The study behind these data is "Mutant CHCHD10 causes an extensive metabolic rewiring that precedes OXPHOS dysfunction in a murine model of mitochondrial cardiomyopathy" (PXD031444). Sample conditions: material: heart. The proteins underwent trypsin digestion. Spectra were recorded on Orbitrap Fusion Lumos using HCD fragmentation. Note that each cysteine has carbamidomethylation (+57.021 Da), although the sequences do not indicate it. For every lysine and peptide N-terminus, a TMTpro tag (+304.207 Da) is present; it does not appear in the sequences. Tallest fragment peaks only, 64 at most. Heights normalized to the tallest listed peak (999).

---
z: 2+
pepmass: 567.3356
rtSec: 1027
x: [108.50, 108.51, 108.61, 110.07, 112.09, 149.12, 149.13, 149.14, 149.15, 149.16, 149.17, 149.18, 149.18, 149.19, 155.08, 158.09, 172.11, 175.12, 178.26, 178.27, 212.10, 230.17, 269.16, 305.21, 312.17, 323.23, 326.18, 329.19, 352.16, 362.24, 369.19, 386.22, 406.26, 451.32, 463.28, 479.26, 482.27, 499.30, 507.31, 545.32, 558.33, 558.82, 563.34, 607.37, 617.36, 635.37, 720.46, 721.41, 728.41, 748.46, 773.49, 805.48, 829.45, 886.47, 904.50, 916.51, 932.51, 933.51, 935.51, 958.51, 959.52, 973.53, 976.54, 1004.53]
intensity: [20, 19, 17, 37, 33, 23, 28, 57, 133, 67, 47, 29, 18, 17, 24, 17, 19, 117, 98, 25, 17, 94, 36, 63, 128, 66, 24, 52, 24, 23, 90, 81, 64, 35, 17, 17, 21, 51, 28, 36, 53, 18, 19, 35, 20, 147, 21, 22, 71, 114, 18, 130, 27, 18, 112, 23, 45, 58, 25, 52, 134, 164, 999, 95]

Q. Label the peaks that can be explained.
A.
  175.12 y1 +R
  329.19 y3 +PG
  386.22 y4 +G
  499.30 y5 +L
  728.41 y7 +TQ
  406.26 b1 +T
  507.31 b2 +T
  635.37 b3 +Q
  748.46 b4 +L
  805.48 b5 +G
  158.09 y1-17
  312.17 y3-17
  369.19 y4-17
  482.27 y5-17
  617.36 b3-18
  607.37 a3
  720.46 a4
  558.33 parent-18^2
  558.82 parent-17^2
  212.10 internal GPG
  112.09 immonium R-17
  305.21 tag ion

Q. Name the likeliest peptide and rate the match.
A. TTQLGPGR [near certain]

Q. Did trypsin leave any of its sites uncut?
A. None.

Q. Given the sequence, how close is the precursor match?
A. Calc. m/z 567.3335, error +3.6 ppm.

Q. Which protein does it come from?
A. SKI family transcriptional corepressor 1 (Skor1, Q8BX46), residues 44 to 51 (not unique: other genes encoding it, 1).

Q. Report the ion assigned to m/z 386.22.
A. m/z 386.22 is y4: the last 4 residues (GPGR), charge 1+.